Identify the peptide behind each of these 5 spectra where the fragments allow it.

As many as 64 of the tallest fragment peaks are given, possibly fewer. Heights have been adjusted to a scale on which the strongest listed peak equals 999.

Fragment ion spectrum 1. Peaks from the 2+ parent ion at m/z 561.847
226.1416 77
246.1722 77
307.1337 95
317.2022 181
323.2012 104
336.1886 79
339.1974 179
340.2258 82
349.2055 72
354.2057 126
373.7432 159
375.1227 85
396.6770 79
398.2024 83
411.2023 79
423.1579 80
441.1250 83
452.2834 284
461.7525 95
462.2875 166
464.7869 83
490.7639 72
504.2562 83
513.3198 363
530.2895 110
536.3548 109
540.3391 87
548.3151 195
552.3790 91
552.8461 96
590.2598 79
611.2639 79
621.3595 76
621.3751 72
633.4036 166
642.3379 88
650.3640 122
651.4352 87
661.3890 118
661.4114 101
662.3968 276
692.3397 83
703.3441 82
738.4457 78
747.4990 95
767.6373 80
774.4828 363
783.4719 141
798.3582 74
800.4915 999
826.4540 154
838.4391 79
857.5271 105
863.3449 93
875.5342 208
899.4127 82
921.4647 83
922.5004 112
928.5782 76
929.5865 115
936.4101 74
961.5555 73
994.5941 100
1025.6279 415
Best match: PPKPQIITTK [very strong, 99%]
Intensity explained: 44%; Bond coverage: 7 of 9; Neutral mass: 1121.679 Da
Annotation:
800.4915,y7+
1025.6279,y9+
774.4828,b7+
513.3198,y9++
452.2834,int. PQII
875.5342,b8+
548.3151,b5+
462.2875,y4+
633.4036,a6+
661.3890,b6+
857.5271,b8-H2O+
323.2012,b3+
552.8461,parent-H2O++
464.7869,y8++
928.5782,y8+
349.2055,y3+

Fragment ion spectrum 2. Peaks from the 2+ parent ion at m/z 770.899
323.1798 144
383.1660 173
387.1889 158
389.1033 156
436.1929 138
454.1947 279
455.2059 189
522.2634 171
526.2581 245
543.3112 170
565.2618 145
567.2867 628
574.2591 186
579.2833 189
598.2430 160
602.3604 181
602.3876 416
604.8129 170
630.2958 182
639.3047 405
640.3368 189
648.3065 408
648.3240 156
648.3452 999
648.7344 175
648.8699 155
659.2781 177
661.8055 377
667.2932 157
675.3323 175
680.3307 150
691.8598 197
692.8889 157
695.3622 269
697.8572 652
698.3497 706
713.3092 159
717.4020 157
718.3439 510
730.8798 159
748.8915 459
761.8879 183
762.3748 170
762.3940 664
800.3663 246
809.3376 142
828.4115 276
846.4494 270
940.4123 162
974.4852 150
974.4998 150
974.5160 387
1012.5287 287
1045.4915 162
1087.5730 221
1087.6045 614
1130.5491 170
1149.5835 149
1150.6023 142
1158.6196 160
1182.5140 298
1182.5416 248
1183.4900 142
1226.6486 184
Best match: [Carbamidomethyl]-TSHALQEDDKLVK [moderate, 65%]
Neutral mass: 1539.783 Da
Annotation:
648.3452,y11++
762.3940,parent-NH3++
697.8572,b12++
567.2867,b5+
1087.6045,y9+
602.3876,y5+
648.3065,b11++
639.3047,b11-H2O++
974.5160,y8+
846.4494,y7+
1182.5416,b10+
691.8598,y12++
761.8879,parent-H2O++
383.1660,b3+
1158.6196,y10+
717.4020,y6+
436.1929,b4-H2O+

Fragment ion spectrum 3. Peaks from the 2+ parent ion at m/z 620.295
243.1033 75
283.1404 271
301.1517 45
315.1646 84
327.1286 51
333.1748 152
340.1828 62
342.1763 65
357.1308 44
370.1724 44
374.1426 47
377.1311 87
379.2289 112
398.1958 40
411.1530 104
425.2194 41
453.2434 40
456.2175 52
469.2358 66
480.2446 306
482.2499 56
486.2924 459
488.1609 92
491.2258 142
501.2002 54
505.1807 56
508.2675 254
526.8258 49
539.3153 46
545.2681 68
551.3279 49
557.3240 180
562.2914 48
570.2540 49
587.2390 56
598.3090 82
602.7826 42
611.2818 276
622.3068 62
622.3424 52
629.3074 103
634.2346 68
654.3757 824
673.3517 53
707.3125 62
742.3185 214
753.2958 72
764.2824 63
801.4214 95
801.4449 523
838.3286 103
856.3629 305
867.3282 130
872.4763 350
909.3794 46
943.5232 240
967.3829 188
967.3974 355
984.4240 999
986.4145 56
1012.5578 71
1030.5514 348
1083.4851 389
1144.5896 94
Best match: [Carbamidomethyl]-VVQNMMFEGK [strong, 85%]
Intensity explained: 34%; Bond coverage: 7 of 9; Neutral mass: 1238.575 Da
Annotation:
984.4240,y8+
1083.4851,y9+
967.3974,y8-NH3+
480.2446,y4+
856.3629,y7+
611.2818,y5+
742.3185,y6+
333.1748,y3+
629.3074,b5+
377.1311,int. NMM
315.1646,y3-H2O+
342.1763,int. VQN

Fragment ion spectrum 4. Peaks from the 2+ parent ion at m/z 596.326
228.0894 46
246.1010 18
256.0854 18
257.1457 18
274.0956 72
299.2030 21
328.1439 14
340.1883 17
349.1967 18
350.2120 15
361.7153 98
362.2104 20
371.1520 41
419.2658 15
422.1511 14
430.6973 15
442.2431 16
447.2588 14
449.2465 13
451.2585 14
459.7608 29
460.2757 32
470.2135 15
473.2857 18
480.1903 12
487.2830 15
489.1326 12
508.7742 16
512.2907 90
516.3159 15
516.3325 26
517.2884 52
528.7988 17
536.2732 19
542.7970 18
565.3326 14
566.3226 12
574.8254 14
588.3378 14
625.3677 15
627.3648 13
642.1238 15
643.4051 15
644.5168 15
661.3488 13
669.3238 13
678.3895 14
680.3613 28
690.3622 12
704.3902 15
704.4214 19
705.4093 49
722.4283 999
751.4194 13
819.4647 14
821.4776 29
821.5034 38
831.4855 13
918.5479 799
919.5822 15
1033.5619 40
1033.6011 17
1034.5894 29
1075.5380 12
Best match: [Carbamidomethyl]-TDPVPLHVTR [strong, 85%]
Intensity explained: 72%; Bond coverage: 6 of 9; Neutral mass: 1190.637 Da
Annotation:
722.4283,y6+
918.5479,y8+
361.7153,y6++
512.2907,y4+
517.2884,y9++
705.4093,y6-NH3+
371.1520,b3+
1033.5619,y9+
821.5034,y7+
680.3613,b6+
704.4214,y6-H2O+
508.7742,y9-NH3++
470.2135,b4+
625.3677,y5+
451.2585,y8-NH3++

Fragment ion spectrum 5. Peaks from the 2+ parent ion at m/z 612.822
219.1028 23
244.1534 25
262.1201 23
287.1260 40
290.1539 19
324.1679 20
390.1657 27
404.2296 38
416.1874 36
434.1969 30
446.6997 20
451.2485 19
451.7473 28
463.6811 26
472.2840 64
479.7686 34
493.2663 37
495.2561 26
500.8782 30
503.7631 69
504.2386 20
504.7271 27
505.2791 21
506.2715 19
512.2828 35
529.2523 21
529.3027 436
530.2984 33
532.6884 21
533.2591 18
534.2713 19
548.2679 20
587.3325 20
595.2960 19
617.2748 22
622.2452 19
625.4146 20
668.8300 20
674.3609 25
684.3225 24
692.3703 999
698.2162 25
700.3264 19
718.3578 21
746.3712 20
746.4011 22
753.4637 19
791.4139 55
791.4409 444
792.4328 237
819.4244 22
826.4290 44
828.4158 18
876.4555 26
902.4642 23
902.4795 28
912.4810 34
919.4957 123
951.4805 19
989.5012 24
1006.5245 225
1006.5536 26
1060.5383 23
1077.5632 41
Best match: FASQVYGPLSR [very strong, 99%]
Intensity explained: 67%; Bond coverage: 7 of 10; Neutral mass: 1223.629 Da
Annotation:
692.3703,y6+
791.4409,y7+
529.3027,y5+
1006.5245,y9+
919.4957,y8+
503.7631,y9++
472.2840,y4+
1077.5632,y10+
416.1874,b4-H2O+
512.2828,y5-NH3+
434.1969,b4+
902.4795,y8-NH3+
451.7473,y8-NH3++
495.2561,y9-NH3++
674.3609,y6-H2O+
989.5012,y9-NH3+
1060.5383,y10-NH3+
451.2485,y8-H2O++
533.2591,b5+

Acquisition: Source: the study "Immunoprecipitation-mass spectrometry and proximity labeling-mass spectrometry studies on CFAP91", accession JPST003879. The specimen is from Mus musculus. Enzyme: trypsin.